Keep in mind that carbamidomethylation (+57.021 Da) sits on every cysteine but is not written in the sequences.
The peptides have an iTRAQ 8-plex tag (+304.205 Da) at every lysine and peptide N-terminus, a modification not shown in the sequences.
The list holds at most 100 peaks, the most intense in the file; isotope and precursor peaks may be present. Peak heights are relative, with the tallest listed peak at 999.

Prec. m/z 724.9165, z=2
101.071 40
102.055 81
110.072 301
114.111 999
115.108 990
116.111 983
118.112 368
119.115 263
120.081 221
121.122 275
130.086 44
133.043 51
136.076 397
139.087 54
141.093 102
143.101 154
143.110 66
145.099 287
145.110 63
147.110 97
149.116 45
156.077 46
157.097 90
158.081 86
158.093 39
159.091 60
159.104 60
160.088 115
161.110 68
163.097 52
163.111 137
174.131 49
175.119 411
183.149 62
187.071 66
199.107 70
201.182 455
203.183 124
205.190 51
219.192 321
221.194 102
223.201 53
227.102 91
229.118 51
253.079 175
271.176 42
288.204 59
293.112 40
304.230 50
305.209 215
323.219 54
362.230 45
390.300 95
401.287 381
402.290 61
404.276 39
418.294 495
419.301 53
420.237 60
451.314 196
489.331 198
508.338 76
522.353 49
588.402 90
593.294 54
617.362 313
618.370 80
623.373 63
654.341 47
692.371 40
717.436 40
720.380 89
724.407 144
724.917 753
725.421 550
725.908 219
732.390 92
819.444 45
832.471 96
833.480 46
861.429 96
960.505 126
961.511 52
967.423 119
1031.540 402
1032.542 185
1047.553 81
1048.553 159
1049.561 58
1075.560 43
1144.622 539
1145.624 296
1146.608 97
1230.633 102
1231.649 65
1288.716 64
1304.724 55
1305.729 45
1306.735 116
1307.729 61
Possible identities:
1. LAVEN(+0.98)TDLLR - very high, 99%
Modifications: deamidation on N5
Molecular formula: C56[13C]7H109N16[15N]O21
Monoisotopic mass: 1447.8189 Da
Share of listed intensity explained: 59%
Cleavages seen: 8 of 9
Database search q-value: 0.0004
Neutral mass: 1447.818 Da
Order taken from the database: T6-D7
Peak annotations: imm(E) at 102.055, tag reporter at 114.111, tag reporter at 115.108, tag reporter at 116.111, tag reporter at 118.112, tag reporter at 119.115, tag reporter at 121.122, y(1)-NH3 at 158.093, y(1) at 175.119, y(2)-NH3 at 271.176, y(2) at 288.204, a(1) at 390.300, y(3) at 401.287, y(3) isotope at 402.290, b(1) at 418.294, b(1) isotope at 419.301, b(2) at 489.331, b(3) at 588.402, y(5) at 617.362, y(5) isotope at 618.370, b(4) at 717.436, p^2 at 724.917, p^2 isotope at 725.421, y(6) at 732.390, b(5) at 832.471, b(5) isotope at 833.480, y(7) at 861.429, y(8) at 960.505, y(8) isotope at 961.511, y(9) at 1031.540, y(9) isotope at 1032.542, b(7) at 1048.553, b(7) isotope at 1049.561, b(8)-NH3 at 1144.622, b(8)-NH3 isotope at 1145.624

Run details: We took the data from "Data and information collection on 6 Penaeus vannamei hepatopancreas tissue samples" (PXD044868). The sample under study is from Penaeus vannamei. Sample details: material: hepatopancreas; treatment: white spot syndrome virus infection; time: 12 h post infection. The digestion used trypsin. Measurements were performed with Q Exactive HF as the instrument.